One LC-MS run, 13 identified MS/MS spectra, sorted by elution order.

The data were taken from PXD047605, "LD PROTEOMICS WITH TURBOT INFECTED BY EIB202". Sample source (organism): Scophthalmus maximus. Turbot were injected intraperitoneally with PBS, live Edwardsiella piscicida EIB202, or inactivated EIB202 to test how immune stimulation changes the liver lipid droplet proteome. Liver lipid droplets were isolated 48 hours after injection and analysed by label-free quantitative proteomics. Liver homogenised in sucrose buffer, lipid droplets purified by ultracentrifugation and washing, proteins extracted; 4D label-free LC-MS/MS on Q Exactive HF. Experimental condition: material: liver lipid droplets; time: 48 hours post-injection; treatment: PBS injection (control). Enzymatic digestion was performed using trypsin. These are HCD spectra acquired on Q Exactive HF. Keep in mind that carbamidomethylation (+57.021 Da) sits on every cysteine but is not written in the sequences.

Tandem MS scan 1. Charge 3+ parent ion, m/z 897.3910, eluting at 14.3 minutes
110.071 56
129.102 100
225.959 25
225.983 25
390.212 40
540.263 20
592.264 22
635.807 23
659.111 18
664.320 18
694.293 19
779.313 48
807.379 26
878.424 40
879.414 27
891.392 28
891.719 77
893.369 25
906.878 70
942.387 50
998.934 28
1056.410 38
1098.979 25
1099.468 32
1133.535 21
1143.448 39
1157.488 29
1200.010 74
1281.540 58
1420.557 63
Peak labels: 110.071 (imm. H) | 390.212 (y4) | 592.264 (y6) | 635.807 (b12 2+) | 664.320 (b13 2+) | 694.293 (b6) | 779.313 (y15 2+) | 807.379 (b7) | 878.424 (b8) | 891.392 (prec-H2O 3+) | 891.719 (prec-NH3 3+) | 893.369 (y9) | 906.878 (y18 2+) | 942.387 (y19 2+) | 998.934 (y20 2+) | 1056.410 (y10) | 1098.979 (y22 2+) | 1133.535 (b11) | 1143.448 (y11) | 1200.010 (y24 2+) | 1281.540 (y25 2+) | 1420.557 (y14)
Peptide: KYSDAEIAPSAHGGYSYGEDSDSGAR [99%]
Calculated mass: 2689.1528 Da | Mass error: -0.6 ppm

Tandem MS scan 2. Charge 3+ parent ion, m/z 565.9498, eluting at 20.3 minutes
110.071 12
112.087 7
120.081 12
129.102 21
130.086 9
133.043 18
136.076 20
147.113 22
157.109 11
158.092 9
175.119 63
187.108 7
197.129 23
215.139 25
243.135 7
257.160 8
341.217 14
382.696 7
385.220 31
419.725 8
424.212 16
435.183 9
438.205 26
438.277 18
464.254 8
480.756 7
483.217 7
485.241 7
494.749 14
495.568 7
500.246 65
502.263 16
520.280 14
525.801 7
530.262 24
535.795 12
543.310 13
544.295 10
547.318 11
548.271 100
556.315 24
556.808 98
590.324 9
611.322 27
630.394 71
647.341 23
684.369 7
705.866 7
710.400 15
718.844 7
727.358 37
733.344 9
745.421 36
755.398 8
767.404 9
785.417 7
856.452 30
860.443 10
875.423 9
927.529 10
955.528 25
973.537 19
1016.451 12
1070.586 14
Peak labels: 112.087 (imm. R-NH3) | 129.102 (y1-H2O) | 130.086 (y1-NH3) | 133.043 (imm. C(cam)) | 147.113 (y1) | 215.139 (a2) | 243.135 (b2) | 341.217 (y3) | 382.696 (y7-NH3 2+) | 438.277 (y4) | 485.241 (y12 3+) | 525.801 (y9 2+) | 590.324 (y10 2+) | 647.341 (y11 2+) | 718.844 (y12-NH3 2+) | 727.358 (y12 2+)
Peptide: EICNEIREDVPPPK [90%]
Calculated mass: 1694.8298 Da | Mass error: -1.3 ppm
Probably co-isolated: RLDDLATAVR/2 at m/z 565.32, with 175.119 (y1) | 385.220 (b3) | 500.246 (b4) | 630.394 (y6) | 684.369 (b6) | 745.421 (y7) | 785.417 (b7) | 856.452 (b8) | 860.443 (y8) | 973.537 (y9)

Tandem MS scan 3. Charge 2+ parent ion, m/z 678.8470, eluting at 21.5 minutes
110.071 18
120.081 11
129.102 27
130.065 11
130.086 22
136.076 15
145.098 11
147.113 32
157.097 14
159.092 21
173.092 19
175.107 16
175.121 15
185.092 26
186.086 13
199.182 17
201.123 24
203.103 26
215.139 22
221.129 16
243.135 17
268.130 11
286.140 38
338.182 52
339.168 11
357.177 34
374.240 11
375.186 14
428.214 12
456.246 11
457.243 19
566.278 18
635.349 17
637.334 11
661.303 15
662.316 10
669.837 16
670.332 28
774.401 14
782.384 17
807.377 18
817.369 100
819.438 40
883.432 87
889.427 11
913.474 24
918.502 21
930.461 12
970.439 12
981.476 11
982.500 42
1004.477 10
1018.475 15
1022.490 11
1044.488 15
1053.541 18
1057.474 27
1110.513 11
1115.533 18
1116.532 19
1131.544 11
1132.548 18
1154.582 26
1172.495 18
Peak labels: 120.081 (imm. F) | 129.102 (y1-H2O) | 130.086 (y1-NH3) | 147.113 (y1) | 175.107 (a2) | 185.092 (b2-H2O) | 203.103 (b2) | 286.140 (b3-H2O) | 357.177 (b4-H2O) | 374.240 (y4) | 375.186 (b4) | 456.246 (b5-H2O) | 635.349 (y6) | 669.837 (prec-H2O 2+) | 670.332 (prec-NH3 2+) | 782.384 (y7) | 819.438 (y8-CH4SO) | 883.432 (y8) | 918.502 (y9-CH4SO) | 982.500 (y9) | 1053.541 (y10) | 1154.582 (y11)
Peptide: TTTAVTM[Oxidation]FNAGVK [99%]
Calculated mass: 1355.6755 Da | Mass error: +2.9 ppm
Probably co-isolated: ELANLPETEGER/2 at m/z 679.33, with 175.121 (y1) | 243.135 (b2) | 428.214 (b4) | 817.369 (y7) | 1044.488 (y9) | 1115.533 (y10)

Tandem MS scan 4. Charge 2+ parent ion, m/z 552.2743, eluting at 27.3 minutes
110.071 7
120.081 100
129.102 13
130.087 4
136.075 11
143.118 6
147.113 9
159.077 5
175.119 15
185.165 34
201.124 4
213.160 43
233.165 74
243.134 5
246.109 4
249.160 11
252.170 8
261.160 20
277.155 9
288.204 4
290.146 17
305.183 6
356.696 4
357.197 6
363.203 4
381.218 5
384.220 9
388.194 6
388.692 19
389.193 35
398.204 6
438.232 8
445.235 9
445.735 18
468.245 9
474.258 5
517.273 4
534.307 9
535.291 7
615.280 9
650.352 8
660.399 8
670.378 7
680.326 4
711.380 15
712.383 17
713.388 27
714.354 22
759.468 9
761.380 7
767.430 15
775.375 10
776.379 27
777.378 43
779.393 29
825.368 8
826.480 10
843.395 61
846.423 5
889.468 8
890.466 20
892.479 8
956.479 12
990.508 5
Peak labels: 120.081 (imm. F) | 129.102 (y1-H2O) | 130.087 (y1-NH3) | 136.075 (imm. Y) | 147.113 (y1) | 233.165 (a2) | 261.160 (b2) | 305.183 (y3) | 468.245 (y4) | 615.280 (y5) | 650.352 (y6-CH4SO) | 714.354 (y6) | 779.393 (y7-CH4SO) | 843.395 (y7) | 892.479 (y8-CH4SO) | 956.479 (y8)
Peptide: FLEVM[Oxidation]YGTK [99%]
Calculated mass: 1102.5369 Da | Mass error: -2.6 ppm

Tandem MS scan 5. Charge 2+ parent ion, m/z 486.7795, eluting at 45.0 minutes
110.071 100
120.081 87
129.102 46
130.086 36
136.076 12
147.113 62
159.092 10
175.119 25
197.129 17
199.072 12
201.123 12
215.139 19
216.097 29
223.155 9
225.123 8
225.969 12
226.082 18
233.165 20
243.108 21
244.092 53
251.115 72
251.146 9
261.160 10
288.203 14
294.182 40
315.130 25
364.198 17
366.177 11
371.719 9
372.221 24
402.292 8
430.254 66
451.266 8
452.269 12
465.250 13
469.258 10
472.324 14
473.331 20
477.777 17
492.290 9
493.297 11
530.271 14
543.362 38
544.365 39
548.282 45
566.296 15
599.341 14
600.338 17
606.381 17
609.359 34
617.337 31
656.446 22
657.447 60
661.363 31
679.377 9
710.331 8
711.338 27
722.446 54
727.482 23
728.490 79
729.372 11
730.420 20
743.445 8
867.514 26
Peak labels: 110.071 (imm. H) | 120.081 (imm. F) | 129.102 (y1-H2O) | 130.086 (y1-NH3) | 147.113 (y1) | 197.129 (internal-LT-H2O) | 215.139 (internal-LT) | 233.165 (internal-LF-CO) | 251.115 (b2) | 261.160 (internal-LF) | 294.182 (y2) | 364.198 (b3) | 430.254 (y7 2+) | 465.250 (b4) | 477.777 (prec-H2O 2+) | 548.282 (b5-H2O) | 566.296 (b5) | 609.359 (y5) | 661.363 (b6-H2O) | 679.377 (b6) | 722.446 (y6)
Peptide: [Acetyl]-AHLTTLFK [99%]
Calculated mass: 971.5440 Da | Mass error: +0.4 ppm
Probably co-isolated: NEALAALLR/2 at m/z 485.79, with 175.119 (y1) | 244.092 (b2) | 288.203 (y2) | 315.130 (b3) | 472.324 (y4) | 543.362 (y5) | 656.446 (y6) | 727.482 (y7)

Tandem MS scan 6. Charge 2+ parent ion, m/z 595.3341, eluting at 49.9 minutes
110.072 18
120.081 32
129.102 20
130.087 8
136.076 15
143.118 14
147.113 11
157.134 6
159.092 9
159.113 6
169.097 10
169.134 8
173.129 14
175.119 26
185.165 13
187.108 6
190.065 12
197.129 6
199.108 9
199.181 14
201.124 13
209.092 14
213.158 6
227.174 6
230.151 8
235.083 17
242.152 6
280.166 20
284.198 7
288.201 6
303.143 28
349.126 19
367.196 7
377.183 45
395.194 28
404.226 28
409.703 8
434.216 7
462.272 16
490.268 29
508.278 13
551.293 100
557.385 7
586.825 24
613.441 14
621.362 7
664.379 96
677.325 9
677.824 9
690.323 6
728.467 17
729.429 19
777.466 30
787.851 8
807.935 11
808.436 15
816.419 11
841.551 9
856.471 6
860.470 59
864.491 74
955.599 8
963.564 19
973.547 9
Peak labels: 120.081 (imm. F) | 159.113 (internal-VS-CO) | 169.097 (internal-VS-H2O) | 169.134 (internal-PV-CO) | 173.129 (internal-SL-CO) | 175.119 (y1) | 187.108 (internal-VS) | 197.129 (internal-PV) | 199.108 (a2) | 199.181 (internal-LI-CO) | 201.124 (internal-SL) | 209.092 (b2-H2O) | 227.174 (internal-LI) | 377.183 (internal-FTAG) | 395.194 (b4-H2O) | 404.226 (y4) | 508.278 (b5-H2O) | 551.293 (y5) | 586.825 (prec-NH3 2+) | 621.362 (b6-H2O) | 664.379 (y6) | 777.466 (y7) | 864.491 (y8) | 963.564 (y9)
Peptide: EPVSLIFTAGR [99%]
Calculated mass: 1188.6503 Da | Mass error: +2.8 ppm

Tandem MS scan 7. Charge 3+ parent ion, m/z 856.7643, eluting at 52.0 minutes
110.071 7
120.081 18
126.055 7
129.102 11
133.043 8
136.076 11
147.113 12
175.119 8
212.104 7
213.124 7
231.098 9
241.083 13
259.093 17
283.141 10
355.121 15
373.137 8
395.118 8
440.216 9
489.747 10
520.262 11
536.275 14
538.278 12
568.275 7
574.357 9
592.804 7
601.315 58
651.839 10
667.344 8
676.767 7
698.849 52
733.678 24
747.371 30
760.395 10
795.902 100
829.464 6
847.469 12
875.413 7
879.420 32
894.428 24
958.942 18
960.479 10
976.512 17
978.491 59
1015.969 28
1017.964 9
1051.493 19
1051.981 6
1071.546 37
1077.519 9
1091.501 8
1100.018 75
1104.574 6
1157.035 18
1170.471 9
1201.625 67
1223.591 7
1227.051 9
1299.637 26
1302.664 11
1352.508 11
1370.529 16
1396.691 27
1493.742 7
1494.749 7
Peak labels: 175.119 (y1) | 520.262 (internal-PPPPM) | 536.275 (y10 2+) | 568.275 (internal-PNQEV) | 698.849 (y13 2+) | 747.371 (y14 2+) | 760.395 (y7) | 795.902 (y15 2+) | 879.420 (b8) | 960.479 (b9-H2O) | 978.491 (b9) | 1071.546 (y10) | 1299.637 (y12) | 1396.691 (y13) | 1493.742 (y14) | 1494.749 (y14 M+1)
Peptide: VPVDPNQEVPPPPMPVDNAAELSR [90%]
Calculated mass: 2567.2690 Da | Mass error: +0.8 ppm

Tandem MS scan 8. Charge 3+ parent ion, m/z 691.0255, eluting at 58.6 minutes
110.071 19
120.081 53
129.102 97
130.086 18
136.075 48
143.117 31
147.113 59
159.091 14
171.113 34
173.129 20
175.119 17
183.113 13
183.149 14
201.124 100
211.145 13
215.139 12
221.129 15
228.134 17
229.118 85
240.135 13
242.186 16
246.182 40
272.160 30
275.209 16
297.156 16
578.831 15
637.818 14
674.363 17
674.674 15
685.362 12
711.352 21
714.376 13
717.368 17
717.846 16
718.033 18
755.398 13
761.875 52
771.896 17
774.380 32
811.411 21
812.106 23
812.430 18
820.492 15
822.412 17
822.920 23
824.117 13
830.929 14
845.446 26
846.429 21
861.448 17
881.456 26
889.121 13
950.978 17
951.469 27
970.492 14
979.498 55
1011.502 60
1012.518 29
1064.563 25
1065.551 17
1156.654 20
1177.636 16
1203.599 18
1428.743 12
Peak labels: 120.081 (imm. F) | 129.102 (y1-H2O) | 130.086 (y1-NH3) | 136.075 (imm. Y) | 143.117 (a2) | 147.113 (y1) | 171.113 (b2) | 228.134 (b3) | 275.209 (y2) | 297.156 (b4-H2O) | 714.376 (y12 2+) | 771.896 (y13 2+) | 820.492 (y7) | 822.412 (y14 2+) | 822.920 (y14 2+ M+1) | 950.978 (y17 2+) | 970.492 (y18-H2O 2+) | 979.498 (y18 2+) | 1064.563 (y9) | 1177.636 (y10)
Peptide: LGGSLTDSYLDEGFLLDKK [99%]
Calculated mass: 2070.0521 Da | Mass error: +1.2 ppm

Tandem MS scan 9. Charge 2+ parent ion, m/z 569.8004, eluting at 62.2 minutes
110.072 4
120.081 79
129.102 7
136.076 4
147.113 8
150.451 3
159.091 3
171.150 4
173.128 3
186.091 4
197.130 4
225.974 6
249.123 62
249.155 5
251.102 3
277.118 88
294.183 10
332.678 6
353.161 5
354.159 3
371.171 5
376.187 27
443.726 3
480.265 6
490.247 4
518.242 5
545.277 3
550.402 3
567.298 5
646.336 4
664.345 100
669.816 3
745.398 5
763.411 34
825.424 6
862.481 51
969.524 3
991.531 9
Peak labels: 120.081 (imm. F) | 129.102 (y1-H2O) | 147.113 (y1) | 159.091 (imm. W) | 197.130 (internal-VP) | 249.123 (a2) | 277.118 (b2) | 294.183 (y2) | 332.678 (y5 2+) | 353.161 (internal-PSW-H2O) | 371.171 (internal-PSW) | 376.187 (b3) | 480.265 (y3) | 518.242 (internal-PSWF) | 567.298 (y4) | 646.336 (y5-H2O) | 664.345 (y5) | 745.398 (y6-H2O) | 763.411 (y6) | 862.481 (y7) | 991.531 (y8)
Peptide: FEVVPSWFK [99%]
Calculated mass: 1137.5859 Da | Mass error: +0.3 ppm

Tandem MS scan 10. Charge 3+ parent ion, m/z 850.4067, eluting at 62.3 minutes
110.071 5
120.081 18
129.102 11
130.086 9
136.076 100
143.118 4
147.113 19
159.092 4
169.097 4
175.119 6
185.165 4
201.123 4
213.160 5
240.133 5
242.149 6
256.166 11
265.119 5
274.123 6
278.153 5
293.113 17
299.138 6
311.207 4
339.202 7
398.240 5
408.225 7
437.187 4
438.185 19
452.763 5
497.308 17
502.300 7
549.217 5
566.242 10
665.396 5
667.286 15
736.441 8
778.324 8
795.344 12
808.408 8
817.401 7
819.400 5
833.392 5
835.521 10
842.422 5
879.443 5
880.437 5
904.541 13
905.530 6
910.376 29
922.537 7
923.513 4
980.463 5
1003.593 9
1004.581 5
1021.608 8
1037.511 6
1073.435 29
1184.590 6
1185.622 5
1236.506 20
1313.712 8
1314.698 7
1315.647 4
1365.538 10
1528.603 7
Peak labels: 129.102 (a2) | 130.086 (y1-NH3) | 136.076 (imm. Y) | 147.113 (y1) | 169.097 (internal-PA) | 185.165 (internal-VL-CO) | 213.160 (internal-VL) | 240.133 (internal-PAA) | 242.149 (internal-LQ) | 256.166 (b3) | 265.119 (internal-YE-CO) | 278.153 (y2) | 293.113 (internal-YE) | 339.202 (internal-LQP) | 398.240 (internal-GVLQ) | 438.185 (y3) | 497.308 (b5) | 549.217 (y4-NH3) | 566.242 (y4) | 665.396 (b7) | 667.286 (y5) | 736.441 (b8) | 778.324 (y6-NH3) | 795.344 (y6) | 904.541 (b10-H2O) | 910.376 (y7) | 922.537 (b10) | 1003.593 (b11-H2O) | 1004.581 (b11-NH3) | 1021.608 (b11) | 1073.435 (y8) | 1236.506 (y9) | 1313.712 (b13) | 1365.538 (y10) | 1528.603 (y11)
Peptide: VGVLQPAAVSVYEYYDQTQCMK [99%]
Calculated mass: 2548.1978 Da | Mass error: +0.2 ppm

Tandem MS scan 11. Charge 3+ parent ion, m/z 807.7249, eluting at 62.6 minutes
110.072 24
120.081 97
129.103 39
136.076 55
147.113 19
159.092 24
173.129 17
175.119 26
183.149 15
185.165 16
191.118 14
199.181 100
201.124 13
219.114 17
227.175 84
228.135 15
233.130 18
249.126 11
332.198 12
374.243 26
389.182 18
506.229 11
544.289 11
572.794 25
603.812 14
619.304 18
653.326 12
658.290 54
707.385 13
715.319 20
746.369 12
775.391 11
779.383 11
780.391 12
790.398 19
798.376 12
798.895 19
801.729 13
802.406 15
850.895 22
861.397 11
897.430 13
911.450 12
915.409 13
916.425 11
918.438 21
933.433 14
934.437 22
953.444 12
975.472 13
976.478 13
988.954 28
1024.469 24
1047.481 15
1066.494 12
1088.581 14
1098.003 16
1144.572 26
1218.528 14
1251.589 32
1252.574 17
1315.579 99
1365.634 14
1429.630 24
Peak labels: 110.072 (imm. H) | 120.081 (imm. F) | 129.103 (y1-H2O) | 147.113 (y1) | 191.118 (internal-FA-CO) | 199.181 (a2) | 219.114 (internal-FA) | 227.175 (b2) | 228.135 (internal-LN) | 332.198 (internal-LFA) | 374.243 (b3) | 544.289 (y4) | 658.290 (y12 2+) | 715.319 (y13 2+) | 790.398 (b7-H2O) | 798.376 (y15-H2O 2+) | 801.729 (prec-H2O 3+) | 850.895 (y16 2+) | 861.397 (y7) | 915.409 (y17 2+) | 988.954 (y18 2+) | 1024.469 (y19 2+) | 1047.481 (y9) | 1088.581 (b10-H2O) | 1098.003 (y20 2+) | 1218.528 (y11) | 1251.589 (y12-CH4SO) | 1315.579 (y12) | 1429.630 (y13)
Peptide: ILFAFESALNPGNEGMGEHLM[Oxidation]K [90%] or ILFAFESALNPGNEGM[Oxidation]GEHLMK [5%]
Calculated mass: 2420.1505 Da | Mass error: +1.0 ppm

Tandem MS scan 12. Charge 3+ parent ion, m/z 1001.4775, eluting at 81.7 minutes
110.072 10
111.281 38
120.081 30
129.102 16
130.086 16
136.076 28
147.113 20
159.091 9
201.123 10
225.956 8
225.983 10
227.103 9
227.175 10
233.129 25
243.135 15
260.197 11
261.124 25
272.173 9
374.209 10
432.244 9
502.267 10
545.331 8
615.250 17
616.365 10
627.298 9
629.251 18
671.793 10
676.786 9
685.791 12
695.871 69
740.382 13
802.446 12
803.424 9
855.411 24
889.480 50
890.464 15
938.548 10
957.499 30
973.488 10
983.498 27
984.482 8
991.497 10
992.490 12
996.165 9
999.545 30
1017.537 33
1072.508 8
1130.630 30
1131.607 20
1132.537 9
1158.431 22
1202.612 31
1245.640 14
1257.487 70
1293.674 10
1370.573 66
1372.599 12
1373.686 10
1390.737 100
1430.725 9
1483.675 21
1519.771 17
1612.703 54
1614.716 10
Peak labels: 110.072 (imm. H) | 129.102 (y1-H2O) | 130.086 (y1-NH3) | 136.076 (imm. Y) | 147.113 (y1) | 159.091 (imm. W) | 201.123 (internal-SL) | 227.103 (internal-EP) | 227.175 (internal-LL) | 233.129 (internal-PY-CO) | 243.135 (internal-LE) | 260.197 (y2) | 261.124 (internal-PY) | 374.209 (internal-PYL) | 502.267 (internal-PYLQ) | 616.365 (y5) | 629.251 (b12 2+) | 676.786 (b13-H2O 2+) | 685.791 (b13 2+) | 695.871 (y11 2+) | 802.446 (y6) | 889.480 (y7) | 1017.537 (y8) | 1130.630 (y9) | 1158.431 (b11) | 1257.487 (b12) | 1293.674 (y10) | 1370.573 (b13) | 1390.737 (y11) | 1483.675 (b14) | 1519.771 (y12) | 1612.703 (b15)
Peptide: SSLSDDGHEDDVLLEPYLQSWDQLLK [98%]
Calculated mass: 3001.4193 Da | Mass error: -2.9 ppm

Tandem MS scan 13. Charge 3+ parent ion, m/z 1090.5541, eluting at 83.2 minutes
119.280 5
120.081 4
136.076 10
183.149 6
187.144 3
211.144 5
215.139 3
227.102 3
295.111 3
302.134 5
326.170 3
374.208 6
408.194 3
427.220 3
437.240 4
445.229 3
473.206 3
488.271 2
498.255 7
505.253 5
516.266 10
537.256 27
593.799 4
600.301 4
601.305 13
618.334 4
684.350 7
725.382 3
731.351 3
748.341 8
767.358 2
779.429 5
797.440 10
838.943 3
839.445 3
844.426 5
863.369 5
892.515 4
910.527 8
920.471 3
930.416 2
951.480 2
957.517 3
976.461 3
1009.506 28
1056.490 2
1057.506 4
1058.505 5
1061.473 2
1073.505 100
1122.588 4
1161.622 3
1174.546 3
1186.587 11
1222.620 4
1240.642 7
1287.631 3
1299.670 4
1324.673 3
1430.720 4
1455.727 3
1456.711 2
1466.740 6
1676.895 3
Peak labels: 136.076 (imm. Y) | 183.149 (internal-PI-CO) | 187.144 (a2) | 211.144 (internal-PI) | 215.139 (b2) | 227.102 (internal-EP) | 295.111 (internal-YM) | 302.134 (internal-TEA) | 326.170 (internal-PLD) | 374.208 (internal-PIY) | 408.194 (internal-IYM) | 427.220 (b4-H2O) | 437.240 (internal-PEPI) | 445.229 (b4) | 473.206 (internal-PLDM[Oxidation]) | 488.271 (a5) | 498.255 (b5-H2O) | 505.253 (y10-CH4SO 2+) | 516.266 (b5) | 537.256 (y10 2+) | 593.799 (y11 2+) | 600.301 (internal-PEPIY) | 601.305 (y6) | 618.334 (internal-PIYML) | 684.350 (b7) | 748.341 (y7) | 779.429 (b8-H2O) | 797.440 (b8) | 863.369 (y8) | 892.515 (b9-H2O) | 910.527 (b9) | 976.461 (y9) | 1009.506 (y10-CH4SO) | 1073.505 (y10) | 1122.588 (y11-CH4SO) | 1186.587 (y11) | 1222.620 (b12-H2O) | 1240.642 (b12) | 1299.670 (y12) | 1430.720 (y13) | 1466.740 (b14)
Peptide: TITEAPALLNSEPEPIYMLIPLDM[Oxidation]PGANSR [99%]
Calculated mass: 3268.6360 Da | Mass error: +1.4 ppm | Taxon: Scophthalmus maximus